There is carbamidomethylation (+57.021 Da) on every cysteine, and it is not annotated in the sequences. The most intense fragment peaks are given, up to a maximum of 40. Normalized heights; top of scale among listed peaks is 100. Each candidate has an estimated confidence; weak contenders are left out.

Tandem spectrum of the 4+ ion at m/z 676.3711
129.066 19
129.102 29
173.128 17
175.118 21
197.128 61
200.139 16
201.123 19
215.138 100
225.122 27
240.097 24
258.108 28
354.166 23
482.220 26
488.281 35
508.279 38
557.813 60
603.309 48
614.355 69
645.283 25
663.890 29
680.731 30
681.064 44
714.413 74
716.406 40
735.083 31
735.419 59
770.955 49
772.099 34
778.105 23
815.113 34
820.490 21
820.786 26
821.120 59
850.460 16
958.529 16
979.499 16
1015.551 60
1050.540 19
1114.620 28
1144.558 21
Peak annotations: 175.118 y1 +R; 488.281 y4 +LAE; 603.309 y5 +D; 958.529 y8 +NKI; 1015.551 y9 +G; 508.279 y9^2+; 1114.620 y10 +V; 557.813 y10^2+; 614.355 y11^2+ +L; 663.890 y12^2+ +V; 714.413 y13^2+ +T; 770.955 y14^2+ +I; 820.490 y15^2+ +V; 680.731 y19^3+; 735.083 y20^3+ +Y; 820.786 y22^3+ +EQ; 225.122 b2-H2O; 354.166 b3-H2O; 482.220 b4-H2O; 645.283 b5-H2O; 1144.558 b10-H2O; 215.138 a2; 173.128 internal TV-CO; 201.123 internal TV; 240.097 internal EQ-H2O; 258.108 internal EQ; 681.064 y19^3+ iso1; 735.419 y20^3+ iso1; 821.120 y22^3+ iso1
Peptide: EIEQYASNKVITVLVGNKIDLAER
Probability: 0.99
Molecular formula: C119H200N32O39
Theoretical neutral mass: 2701.4650 Da
Backbone bonds with an ion: 14 of 23
Protein: Ras-related protein Rab-30 (RAB30, Q15771)
Species: Homo sapiens
Order taken from the database: E1-I2, E3-Q4, A6-K9, N17-I19, L21-E23

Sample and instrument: organism=Homo sapiens. Proteins were proteolysed with trypsin. Frag. method: HCD.